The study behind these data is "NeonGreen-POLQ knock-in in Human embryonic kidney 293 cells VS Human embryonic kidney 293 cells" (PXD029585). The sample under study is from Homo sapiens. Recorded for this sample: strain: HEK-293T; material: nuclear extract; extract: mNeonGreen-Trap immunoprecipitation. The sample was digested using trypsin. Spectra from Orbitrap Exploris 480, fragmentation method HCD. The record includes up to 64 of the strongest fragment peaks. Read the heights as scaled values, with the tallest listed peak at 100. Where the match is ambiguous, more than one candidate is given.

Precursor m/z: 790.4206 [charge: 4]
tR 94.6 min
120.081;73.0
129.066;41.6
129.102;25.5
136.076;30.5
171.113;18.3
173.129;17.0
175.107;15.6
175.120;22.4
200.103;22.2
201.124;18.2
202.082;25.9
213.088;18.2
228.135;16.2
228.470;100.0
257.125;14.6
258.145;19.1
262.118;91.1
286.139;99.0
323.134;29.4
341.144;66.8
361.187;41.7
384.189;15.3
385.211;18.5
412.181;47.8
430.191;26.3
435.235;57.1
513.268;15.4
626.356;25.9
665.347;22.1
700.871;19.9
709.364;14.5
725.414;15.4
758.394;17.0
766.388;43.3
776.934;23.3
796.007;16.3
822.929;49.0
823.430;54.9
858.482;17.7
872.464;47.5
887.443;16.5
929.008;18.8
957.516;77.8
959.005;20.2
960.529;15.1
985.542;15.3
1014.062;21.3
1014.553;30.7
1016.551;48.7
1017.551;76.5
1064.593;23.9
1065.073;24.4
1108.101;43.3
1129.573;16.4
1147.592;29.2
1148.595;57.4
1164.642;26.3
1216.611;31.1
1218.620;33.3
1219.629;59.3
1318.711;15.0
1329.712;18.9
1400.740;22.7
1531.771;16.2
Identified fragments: y17^2+ (957.52), b3-H2O (341.14), y3 (435.24), y14^2+ M+1 (823.43), y14^2+ (822.93), b4-H2O (412.18), y15^2+ (872.46), y13^2+ (766.39), y20^2+ (1108.10), y10 (1216.61), immonium Y (136.08), b4 (430.19), y21^2+ (1164.64), y19^2+ (1064.59), y12 (1400.74), y1 (175.12), y11^2+ (665.35), y18^2+ (1014.06), y12^2+ (700.87), y11 (1329.71), y16^2+ (929.01), b2-H2O (213.09), y6 (758.39), y7 (887.44), y9 (1129.57), y13 (1531.77)
Assignment: ETQAINSSLSTLGLVIMALSNKESHVPYR, near certain, 99%
Formula: C137H228N38O45S
Precursor mass error: +2.9 ppm
Intensity explained: 41%
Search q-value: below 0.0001
Protein's organism: Homo sapiens